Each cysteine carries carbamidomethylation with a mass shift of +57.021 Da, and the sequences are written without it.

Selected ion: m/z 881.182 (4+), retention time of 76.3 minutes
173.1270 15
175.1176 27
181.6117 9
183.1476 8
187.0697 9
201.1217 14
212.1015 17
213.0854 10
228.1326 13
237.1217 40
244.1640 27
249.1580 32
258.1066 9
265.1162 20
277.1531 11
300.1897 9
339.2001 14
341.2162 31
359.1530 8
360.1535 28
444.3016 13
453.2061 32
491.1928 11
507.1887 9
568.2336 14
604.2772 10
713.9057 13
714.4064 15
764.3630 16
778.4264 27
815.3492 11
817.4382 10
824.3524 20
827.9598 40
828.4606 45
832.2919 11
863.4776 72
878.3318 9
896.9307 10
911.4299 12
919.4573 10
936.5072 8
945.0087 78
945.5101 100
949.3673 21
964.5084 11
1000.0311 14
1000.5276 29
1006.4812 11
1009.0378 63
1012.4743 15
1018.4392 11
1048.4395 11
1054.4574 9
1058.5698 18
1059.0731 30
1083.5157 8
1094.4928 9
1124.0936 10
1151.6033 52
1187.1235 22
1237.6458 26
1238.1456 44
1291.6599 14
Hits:
1) SLVCECEAVTAGEVQYAVENLNVNSLLDLRR - firm
Share of listed intensity explained: 61%
Bonds covered: 16 of 30
Neutral mass: 3520.699 Da
Fragment annotation: 175.1176 (y1) | 444.3016 (y3) | 713.9057 (y12²⁺) | 778.4264 (y13²⁺) | 827.9598 (y14²⁺) | 863.4776 (y15²⁺) | 945.0087 (y16²⁺) | 1009.0378 (y17²⁺) | 1058.5698 (y18²⁺) | 1151.6033 (y20²⁺) | 1187.1235 (y21²⁺) | 1237.6458 (y22²⁺) | 201.1217 (b2) | 300.1897 (b3) | 878.3318 (b7) | 949.3673 (b8) | 1048.4395 (b9) | 1000.0311 (y17-H2O²⁺) | 1000.5276 (y17-NH3²⁺) | 173.1270 (a2) | 187.0697 (int GE) | 228.1326 (int VQ) | 258.1066 (int AGE) | 359.1530 (int TAGE) | 714.4064 (y12²⁺+i) | 828.4606 (y14²⁺+i) | 945.5101 (y16²⁺+i) | 1059.0731 (y18²⁺+i) | 1238.1456 (y22²⁺+i)

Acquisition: Protease used: trypsin. The spectra come from Orbitrap Fusion Lumos, and fragmentation was by HCD.